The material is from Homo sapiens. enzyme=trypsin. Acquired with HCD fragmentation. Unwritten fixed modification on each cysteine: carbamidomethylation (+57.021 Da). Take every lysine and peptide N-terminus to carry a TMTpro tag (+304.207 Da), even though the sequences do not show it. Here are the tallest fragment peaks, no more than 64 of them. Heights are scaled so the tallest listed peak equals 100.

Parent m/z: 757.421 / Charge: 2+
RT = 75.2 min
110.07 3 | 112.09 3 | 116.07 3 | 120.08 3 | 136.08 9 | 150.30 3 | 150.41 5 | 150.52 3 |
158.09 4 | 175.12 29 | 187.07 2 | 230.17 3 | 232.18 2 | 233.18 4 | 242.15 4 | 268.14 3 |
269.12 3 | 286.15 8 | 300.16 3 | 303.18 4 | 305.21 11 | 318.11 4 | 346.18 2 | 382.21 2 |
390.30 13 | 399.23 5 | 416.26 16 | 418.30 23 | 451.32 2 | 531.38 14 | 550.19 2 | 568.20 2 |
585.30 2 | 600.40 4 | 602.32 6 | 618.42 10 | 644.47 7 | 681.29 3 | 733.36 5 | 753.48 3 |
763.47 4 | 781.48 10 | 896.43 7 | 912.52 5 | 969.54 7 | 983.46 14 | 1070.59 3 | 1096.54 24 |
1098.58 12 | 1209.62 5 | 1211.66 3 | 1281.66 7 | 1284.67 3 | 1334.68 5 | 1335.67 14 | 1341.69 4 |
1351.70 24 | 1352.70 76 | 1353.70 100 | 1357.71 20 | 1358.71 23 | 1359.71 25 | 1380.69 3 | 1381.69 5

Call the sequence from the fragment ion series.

With a charge of 2+, the precursor at m/z 757.421 amounts to 1512.827 Da as a neutral molecule.

The y series is read from the C-terminus and starts from water plus a proton (19.018):
y1 175.12: +156.10 = R
y2 303.18: +128.06 = Q
y3 416.26: +113.08 = L/I
y? 602.32: +186.06 = a mass that would fit W, or A + D, or E + G
y? 733.36: +131.04 = M
y? 896.43: +163.07 = Y
y? 983.46: +87.03 = S
y? 1096.54: +113.08 = L/I
From: last y ion; to: whole peptide (MH+); difference: 417.29 = L/I with the terminal +304.21

The b series goes from the N-terminus, and its starting value is a proton (1.007):
b1 418.30: +417.29 = L/I with the terminal +304.21
b2 531.38: +113.08 = L/I
b3 618.42: +87.04 = S
b4 781.48: +163.06 = Y
b5 912.52: +131.04 = M
b6 969.54: +57.02 = G
b7 1098.58: +129.04 = E
b8 1211.66: +113.08 = L/I
Remaining mass between the last b ion and MH+ - H2O: 284.16 = a mass that would fit Q + R

The peptide in the match is ILSYMGELQR, at 1512.829 Da by calculation. These steps cannot tell L from I.

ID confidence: high
Matched peaks: {"y1": 175.12, "y9": 1096.54, "b1": 418.30, "y3": 416.26, "y8": 983.46, "b2": 531.38, "a1": 390.30, "b7": 1098.58, "cleaved tag": 305.21, "b4": 781.48, "b3": 618.42, "immonium Y": 136.08, "y2-NH3": 286.15, "b6": 969.54, "y7": 896.43, "y5": 602.32, "y6": 733.36, "b5": 912.52, "y3-NH3": 399.23, "y2": 303.18, "y1-NH3": 158.09, "internal MGE": 318.11, "b4-H2O": 763.47, "b3-H2O": 600.40, "immonium R-NH3": 112.09, "a7": 1070.59, "a4": 753.48, "internal GEL": 300.16, "b8": 1211.66, "y5-NH3": 585.30}